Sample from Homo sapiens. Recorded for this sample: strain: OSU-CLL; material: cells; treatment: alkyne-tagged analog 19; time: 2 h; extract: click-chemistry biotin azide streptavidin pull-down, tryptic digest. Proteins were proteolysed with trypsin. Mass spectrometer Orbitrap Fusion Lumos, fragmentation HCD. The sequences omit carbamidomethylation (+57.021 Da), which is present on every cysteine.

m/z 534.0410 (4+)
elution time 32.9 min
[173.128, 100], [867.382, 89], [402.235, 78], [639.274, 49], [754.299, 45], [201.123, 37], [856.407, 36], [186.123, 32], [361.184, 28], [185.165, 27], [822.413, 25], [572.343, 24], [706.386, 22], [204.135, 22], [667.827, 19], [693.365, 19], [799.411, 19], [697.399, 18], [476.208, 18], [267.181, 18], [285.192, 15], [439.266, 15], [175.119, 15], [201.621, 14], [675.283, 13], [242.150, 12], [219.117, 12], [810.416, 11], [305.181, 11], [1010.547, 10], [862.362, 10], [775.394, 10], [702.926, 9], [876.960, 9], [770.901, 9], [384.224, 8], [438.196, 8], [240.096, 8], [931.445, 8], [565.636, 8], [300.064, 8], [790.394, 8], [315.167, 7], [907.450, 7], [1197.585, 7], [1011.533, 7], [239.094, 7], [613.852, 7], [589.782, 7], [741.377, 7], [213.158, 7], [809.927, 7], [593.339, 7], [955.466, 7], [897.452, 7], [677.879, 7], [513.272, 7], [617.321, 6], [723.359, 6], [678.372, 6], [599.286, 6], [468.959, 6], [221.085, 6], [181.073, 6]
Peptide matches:
  GKVPGPGEGQQRPSSVGLPTGK	99%
Modifications: none | Monoisotopic mass: 2132.1338 Da | Precursor error: +0.5 ppm | Backbone bonds with an ion: 13 of 21 | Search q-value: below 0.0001 | Taxon: Homo sapiens | Measured neutral mass: 2132.135 Da | Stretches of unproven order: G1-K2, P4-G5, Q11-V16, G21-K22
Fragment matches:
186.123,b2+
201.621,y4++
204.135,y2+
267.181,b3-H2O+
285.192,b3+
305.181,y3+
384.224,y4-H2O+
402.235,y4+
438.196,internal PGPGE
439.266,b5+
565.636,y17+++
572.343,y6+
593.339,b7+
613.852,y12++
677.879,y13++
706.386,y14++
723.359,b15-NH3++
770.901,y15++
799.411,y16++
809.927,b17++
907.450,b10+